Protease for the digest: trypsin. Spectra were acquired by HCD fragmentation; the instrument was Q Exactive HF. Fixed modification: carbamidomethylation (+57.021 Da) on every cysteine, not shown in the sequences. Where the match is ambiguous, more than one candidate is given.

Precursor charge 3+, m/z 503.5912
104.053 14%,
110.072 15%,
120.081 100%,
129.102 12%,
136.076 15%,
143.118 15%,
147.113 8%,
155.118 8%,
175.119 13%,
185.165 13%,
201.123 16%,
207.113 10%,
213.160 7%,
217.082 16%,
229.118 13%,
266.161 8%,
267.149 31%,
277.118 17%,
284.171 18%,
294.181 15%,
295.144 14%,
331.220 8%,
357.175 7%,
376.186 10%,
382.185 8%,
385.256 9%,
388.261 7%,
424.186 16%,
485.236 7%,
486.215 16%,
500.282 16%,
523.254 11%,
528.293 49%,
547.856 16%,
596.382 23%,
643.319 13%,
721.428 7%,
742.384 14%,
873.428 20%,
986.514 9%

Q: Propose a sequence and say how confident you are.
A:
* FFEVIMVDPFHK [secure]

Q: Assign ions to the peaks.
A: imm. M = 104.053 | imm. H = 110.072 | imm. F = 120.081 | y1-H2O = 129.102 | y1 = 147.113 | VI-CO internal = 185.165 | EV-CO internal = 201.123 | VI internal = 213.160 | EV internal = 229.118 | y2-H2O = 266.161 | a2 = 267.149 | FE internal = 277.118 | y2 = 284.171 | b2 = 295.144 | FEV internal = 376.186 | PFH internal = 382.185 | b3 = 424.186 | b4 = 523.254 | y4 = 528.293 | y5 = 643.319 | y6 = 742.384 | y7 = 873.428 | y8 = 986.514